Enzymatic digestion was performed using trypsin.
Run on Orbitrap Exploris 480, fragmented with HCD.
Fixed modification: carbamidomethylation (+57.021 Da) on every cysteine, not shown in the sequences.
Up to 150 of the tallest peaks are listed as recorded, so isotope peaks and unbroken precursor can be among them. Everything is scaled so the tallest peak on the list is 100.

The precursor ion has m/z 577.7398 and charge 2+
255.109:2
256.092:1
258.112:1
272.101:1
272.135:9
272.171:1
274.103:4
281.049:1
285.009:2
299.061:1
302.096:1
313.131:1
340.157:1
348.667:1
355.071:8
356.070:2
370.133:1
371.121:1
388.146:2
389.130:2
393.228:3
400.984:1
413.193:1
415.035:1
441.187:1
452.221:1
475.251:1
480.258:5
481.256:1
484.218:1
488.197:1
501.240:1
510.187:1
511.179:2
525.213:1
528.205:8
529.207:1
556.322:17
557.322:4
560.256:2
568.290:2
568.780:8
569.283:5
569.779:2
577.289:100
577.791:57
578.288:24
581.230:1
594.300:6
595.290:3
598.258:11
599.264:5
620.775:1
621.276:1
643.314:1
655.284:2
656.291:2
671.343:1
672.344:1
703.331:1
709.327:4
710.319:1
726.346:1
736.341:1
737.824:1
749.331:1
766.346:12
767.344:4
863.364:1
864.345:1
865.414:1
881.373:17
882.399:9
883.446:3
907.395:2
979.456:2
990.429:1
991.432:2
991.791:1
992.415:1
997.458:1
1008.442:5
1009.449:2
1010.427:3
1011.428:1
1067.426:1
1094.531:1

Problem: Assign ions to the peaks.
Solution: 256.09: b3-H2O+; 274.10: b3+; 302.10: internal GED; 371.12: b4-H2O+; 389.13: b4+; 393.23: y3+; 441.19: y8++; 480.26: y4+; 525.21: y10-H2O++; 594.30: y5+; 709.33: y6+; 749.33: y7-NH3+; 766.35: y7+; 767.34: y7+ isotope; 863.36: y8-H2O+; 864.35: y8-NH3+; 881.37: y8+; 992.42: y9-H2O+; 1010.43: y9+; 1011.43: y9+ isotope; 1067.43: y10+

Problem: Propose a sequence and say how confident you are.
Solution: SGEDGDNSFAR (confidence 99%)

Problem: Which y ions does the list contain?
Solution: y3, y4, y5, y6, y7, y8, y9 and y10.

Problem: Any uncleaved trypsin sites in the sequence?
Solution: No missed cleavages.

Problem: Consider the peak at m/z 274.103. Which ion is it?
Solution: The annotation at m/z 274.103 is b3+, which stands for the first 3 residues (SGE), charge 1+.